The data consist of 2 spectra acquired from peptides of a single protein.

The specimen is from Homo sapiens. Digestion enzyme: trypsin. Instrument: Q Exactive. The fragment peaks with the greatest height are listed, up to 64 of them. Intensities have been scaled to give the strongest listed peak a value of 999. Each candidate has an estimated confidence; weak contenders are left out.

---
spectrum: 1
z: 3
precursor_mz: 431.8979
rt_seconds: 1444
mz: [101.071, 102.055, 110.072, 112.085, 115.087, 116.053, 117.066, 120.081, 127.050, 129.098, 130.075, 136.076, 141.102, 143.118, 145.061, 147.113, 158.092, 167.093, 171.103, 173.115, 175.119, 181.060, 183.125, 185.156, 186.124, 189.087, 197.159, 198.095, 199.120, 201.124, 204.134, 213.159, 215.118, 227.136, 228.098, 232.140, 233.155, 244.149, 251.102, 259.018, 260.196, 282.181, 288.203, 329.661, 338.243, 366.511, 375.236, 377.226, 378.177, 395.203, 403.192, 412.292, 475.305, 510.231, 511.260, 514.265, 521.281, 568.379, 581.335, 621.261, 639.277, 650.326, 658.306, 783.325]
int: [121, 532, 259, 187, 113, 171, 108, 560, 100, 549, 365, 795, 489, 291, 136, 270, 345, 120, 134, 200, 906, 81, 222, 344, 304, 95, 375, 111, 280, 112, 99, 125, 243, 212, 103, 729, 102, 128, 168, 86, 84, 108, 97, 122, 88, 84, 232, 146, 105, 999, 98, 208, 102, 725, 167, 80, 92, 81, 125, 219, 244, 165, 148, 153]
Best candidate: [Carbamidomethyl]-KLLVGSEDYGR
Match confidence: 0.85
Assignments: {"y1": 175.119, "y2": 232.140, "y3": 395.203, "y4": 510.231, "y5": 639.277, "y7": 783.325, "b1": 186.124, "b3": 412.292, "b5": 568.379, "y1-NH3": 158.092, "y3-NH3": 378.177, "y5-H2O": 621.261, "b2-NH3": 282.181, "b2-H2O++": 141.102, "int GS-CO": 117.066, "int GS-H2O": 127.050, "int GS": 145.061, "int LV": 213.159, "imm(E)": 102.055, "imm(Y)": 136.076}

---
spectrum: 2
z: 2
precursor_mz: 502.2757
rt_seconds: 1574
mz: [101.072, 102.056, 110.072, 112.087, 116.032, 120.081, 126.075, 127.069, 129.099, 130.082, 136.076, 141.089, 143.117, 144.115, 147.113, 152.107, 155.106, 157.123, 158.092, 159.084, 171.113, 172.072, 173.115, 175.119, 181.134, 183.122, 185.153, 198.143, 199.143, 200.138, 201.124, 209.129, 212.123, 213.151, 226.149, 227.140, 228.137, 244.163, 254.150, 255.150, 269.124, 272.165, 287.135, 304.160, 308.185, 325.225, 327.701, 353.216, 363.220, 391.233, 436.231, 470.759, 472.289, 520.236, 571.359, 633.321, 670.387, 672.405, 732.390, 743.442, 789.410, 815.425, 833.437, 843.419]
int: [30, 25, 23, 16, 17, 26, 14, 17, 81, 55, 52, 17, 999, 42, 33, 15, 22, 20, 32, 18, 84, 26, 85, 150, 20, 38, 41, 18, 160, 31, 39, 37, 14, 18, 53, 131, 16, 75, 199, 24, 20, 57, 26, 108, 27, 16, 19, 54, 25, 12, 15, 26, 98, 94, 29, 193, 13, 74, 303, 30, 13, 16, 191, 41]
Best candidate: [Carbamidomethyl]-LTVLSEER
Match confidence: 0.85
Assignments: {"y1": 175.119, "y2": 304.160, "y4": 520.236, "y5": 633.321, "y6": 732.390, "y7": 833.437, "b1": 171.113, "y1-NH3": 158.092, "y2-NH3": 287.135, "y7-H2O": 815.425, "b2-H2O": 254.150, "b3-H2O": 353.216, "a1": 143.117, "a2": 244.163, "int TV": 201.124, "imm(E)": 102.056, "imm(R-NH3)": 112.087}

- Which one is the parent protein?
  Spectrin alpha chain, non-erythrocytic 1 (SPTAN1, Q13813).